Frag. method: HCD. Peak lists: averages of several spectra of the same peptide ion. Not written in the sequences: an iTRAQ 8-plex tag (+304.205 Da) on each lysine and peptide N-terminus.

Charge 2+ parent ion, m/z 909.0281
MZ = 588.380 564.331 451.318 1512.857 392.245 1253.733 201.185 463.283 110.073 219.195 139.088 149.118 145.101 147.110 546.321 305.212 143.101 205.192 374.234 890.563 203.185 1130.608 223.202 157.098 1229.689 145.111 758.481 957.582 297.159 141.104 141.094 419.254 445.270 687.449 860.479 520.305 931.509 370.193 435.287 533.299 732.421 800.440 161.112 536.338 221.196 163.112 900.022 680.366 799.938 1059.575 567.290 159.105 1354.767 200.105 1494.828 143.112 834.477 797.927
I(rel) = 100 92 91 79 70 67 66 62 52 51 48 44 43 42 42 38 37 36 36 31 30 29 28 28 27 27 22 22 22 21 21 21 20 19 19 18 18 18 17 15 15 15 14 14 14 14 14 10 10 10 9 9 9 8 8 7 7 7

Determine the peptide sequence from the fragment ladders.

For the precursor at m/z 909.0281 in charge state 2+, the neutral mass is 1816.042 Da.

y ions: C-terminus first, starting mass water plus a proton (19.018):
y1 451.318: +432.300 = K(+304.21)
y2 588.380: +137.062 = H
y3 687.449: +99.069 = V
y4 758.481: +71.032 = A
y6 957.582: +199.101 = a gap that fits A + Q (order open)
y? 1253.733: +296.151 = a stretch of undetermined residues
y? 1354.767: +101.034 = T
From the final y ion to the whole peptide (MH+): 462.28 = a gap that fits A + S, or G + T, after taking off the terminal +304.21 (order open)

b fragments, read from the N-terminus, starting with one proton (1.007):
b1 392.245: +391.238 = S with the terminal +304.21
b2 463.283: +71.038 = A
b3 564.331: +101.048 = T
b5 732.421: +168.090 = a gap that fits A + P (order open)
b6 860.479: +128.058 = Q
b7 931.509: +71.030 = A
b8 1059.575: +128.066 = Q
b9 1130.608: +71.033 = A
b10 1229.689: +99.081 = V
From the final b ion to the whole peptide (MH+ minus water): 569.35 = a gap that fits H + K(+304.21) (order open)

So far the sequence reads SAT{168.090}QAQAVHK, with masses in place of the unread parts.

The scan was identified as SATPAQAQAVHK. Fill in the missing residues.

PA accounts for the 168.090 gap (calc. 168.090).
The whole peptide comes to 1816.042 Da, against 1816.042 measured.

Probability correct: 99%
What each peak is: immonium H = 110.073, int(AQ) = 200.105, int(PAQ) = 297.159, cleaved tag = 305.212, b1 = 392.245, a2 = 435.287, b2-H2O = 445.270, y1 = 451.318, b2 = 463.283, a3 = 536.338, b3-H2O = 546.321, b3 = 564.331, int(PAQAQA) = 567.290, y2 = 588.380, y3 = 687.449, b5 = 732.421, y4 = 758.481, b6 = 860.479, p-H2O++ = 900.022, b7 = 931.509, y6 = 957.582, b8 = 1059.575, b9 = 1130.608, b10 = 1229.689, y9 = 1253.733, y10 = 1354.767